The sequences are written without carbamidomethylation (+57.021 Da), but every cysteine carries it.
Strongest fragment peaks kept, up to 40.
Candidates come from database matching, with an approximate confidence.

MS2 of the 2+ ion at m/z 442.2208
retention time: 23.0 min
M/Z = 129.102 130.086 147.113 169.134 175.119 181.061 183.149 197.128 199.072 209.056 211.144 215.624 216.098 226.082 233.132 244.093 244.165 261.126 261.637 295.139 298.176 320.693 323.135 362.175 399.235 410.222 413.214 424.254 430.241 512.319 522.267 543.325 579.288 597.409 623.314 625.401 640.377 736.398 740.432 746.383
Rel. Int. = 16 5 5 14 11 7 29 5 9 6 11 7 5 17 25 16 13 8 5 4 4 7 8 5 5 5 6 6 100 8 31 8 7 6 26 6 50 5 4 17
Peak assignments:
175.119: y1
522.267: y4
261.637: y4^2+
623.314: y5
736.398: y6
261.126: b2
362.175: b3
197.128: b2-CH4SO
298.176: b3-CH4SO
233.132: a2
410.222: prec-CH4SO^2+
Top candidate: M[Oxidation]ITPSYR 98%
Modified residues: oxidation on M1 | Molecular formula: C38H62N10O12S | Calculated monoisotopic mass: 882.4269 Da | Precursor error: +0.1 ppm | Explained intensity: 24% | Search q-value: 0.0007 | Neutral mass: 882.427 Da | Order taken from the database: P4-Y6

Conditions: Recorded for this sample: organism: Metallosphaera javensis and Candidatus Micrarchaeota ARM-1; material: whole cells; treatment: co-culture with symbiont ARM-1. Enzyme used for proteolysis: trypsin. Spectra were recorded on Orbitrap Exploris 480 using HCD fragmentation.